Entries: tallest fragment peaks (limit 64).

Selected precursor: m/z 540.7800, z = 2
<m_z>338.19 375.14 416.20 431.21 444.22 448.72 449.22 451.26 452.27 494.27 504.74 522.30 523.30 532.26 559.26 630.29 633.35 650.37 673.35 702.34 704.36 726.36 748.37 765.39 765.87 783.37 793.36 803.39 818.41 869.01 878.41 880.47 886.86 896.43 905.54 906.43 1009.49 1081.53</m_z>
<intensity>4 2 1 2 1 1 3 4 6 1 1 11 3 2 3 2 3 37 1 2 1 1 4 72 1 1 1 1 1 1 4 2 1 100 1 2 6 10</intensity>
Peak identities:
451.26	y3
522.30	y4
650.37	y5
765.39	y6
896.43	y7
448.72	y7^2+
1009.49	y8
559.26	b5
630.29	b6
906.43	b8
633.35	y5-17
748.37	y6-17
878.41	y7-18
726.36	b7-17
532.26	precursor-17^2+
Best hit: ALMDQALYR
Confidence in the match: leaning
Alternative assignments: ALMDQAIYR - doubtful
The I/L forms fit the peaks equally well.
Neutral mass: 1079.545 Da

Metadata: The analysed material came from Phytophthora nicotianae. The sample: material: zoospore cell body membrane fraction; time: zoospore stage; medium: V8 liquid medium, then 2% water agar for 7 days, zoospores released in water; extract: membrane-enriched (Mem-PER), SDS-PAGE gel band in-gel tryptic digest. Enzyme: trypsin. Acquisition was done on timsTOF Pro.